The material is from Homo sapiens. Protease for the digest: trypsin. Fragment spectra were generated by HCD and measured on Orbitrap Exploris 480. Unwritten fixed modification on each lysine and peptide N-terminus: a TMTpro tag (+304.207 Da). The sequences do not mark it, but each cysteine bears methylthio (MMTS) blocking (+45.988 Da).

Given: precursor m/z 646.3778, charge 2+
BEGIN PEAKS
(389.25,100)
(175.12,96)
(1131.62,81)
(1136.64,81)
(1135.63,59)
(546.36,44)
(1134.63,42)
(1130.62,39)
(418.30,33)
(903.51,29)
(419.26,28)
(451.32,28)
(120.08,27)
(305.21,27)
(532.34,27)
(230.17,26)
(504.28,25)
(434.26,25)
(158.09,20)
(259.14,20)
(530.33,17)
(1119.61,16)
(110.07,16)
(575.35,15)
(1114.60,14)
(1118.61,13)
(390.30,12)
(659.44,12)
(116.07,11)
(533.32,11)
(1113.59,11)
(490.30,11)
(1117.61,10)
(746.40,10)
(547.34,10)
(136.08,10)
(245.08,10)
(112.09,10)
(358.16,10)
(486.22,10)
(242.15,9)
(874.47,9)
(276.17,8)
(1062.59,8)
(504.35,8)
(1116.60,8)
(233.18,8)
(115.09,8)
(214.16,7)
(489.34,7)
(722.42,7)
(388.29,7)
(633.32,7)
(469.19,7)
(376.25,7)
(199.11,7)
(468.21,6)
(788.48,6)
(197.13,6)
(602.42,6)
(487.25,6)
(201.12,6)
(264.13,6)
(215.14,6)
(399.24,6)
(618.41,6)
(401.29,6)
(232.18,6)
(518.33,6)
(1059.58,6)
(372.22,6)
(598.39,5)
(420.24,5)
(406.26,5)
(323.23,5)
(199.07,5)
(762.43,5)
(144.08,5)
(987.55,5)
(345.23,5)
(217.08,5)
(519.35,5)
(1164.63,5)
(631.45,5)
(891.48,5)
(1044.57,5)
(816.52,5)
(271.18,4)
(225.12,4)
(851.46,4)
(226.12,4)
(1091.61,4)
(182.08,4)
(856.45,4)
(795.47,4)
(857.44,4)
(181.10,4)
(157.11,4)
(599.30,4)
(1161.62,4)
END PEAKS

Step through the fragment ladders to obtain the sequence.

The precursor's neutral mass is 1290.741 Da, given m/z 646.3778 and charge 2+.

With water plus a proton (19.018) as the starting point, the y ladder from the C-terminus reads:
y1 175.12: +156.10 = R
y2 276.17: +101.05 = T
y3 389.25: +113.08 = L/I
y4 504.28: +115.03 = D
y5 633.32: +129.04 = E
y6 746.40: +113.08 = L/I
y7 874.47: +128.07 = Q
From the final y ion to the full peptide (MH+): 417.28 = L/I with the terminal +304.21

Take a proton (1.007) as the start and read the b series from the N-terminus:
b1 418.30: +417.29 = L/I with the terminal +304.21
b2 546.36: +128.06 = Q
b3 659.44: +113.08 = L/I
b4 788.48: +129.04 = E
b5 903.51: +115.03 = D
Step from the final b ion to the whole peptide (MH+ - H2O): 370.23 = a gap of unknown composition

Assigned peptide LQIEDLTR, theoretical mass 1290.747 Da. These steps cannot tell L from I.

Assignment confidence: 99%
Identified fragments: 112.09 (Imm-R-NH3); 157.11 (y1-H2O); 158.09 (y1-NH3); 175.12 (y1); 259.14 (y2-NH3); 276.17 (y2); 305.21 (whole tag); 358.16 (IED internal); 372.22 (y3-NH3); 389.25 (y3); 390.30 (a1); 418.30 (b1); 486.22 (QIED internal); 487.25 (y4-NH3); 504.28 (y4); 546.36 (b2); 631.45 (a3); 633.32 (y5); 659.44 (b3); 746.40 (y6); 788.48 (b4); 856.45 (y7-H2O); 857.44 (y7-NH3); 874.47 (y7); 903.51 (b5)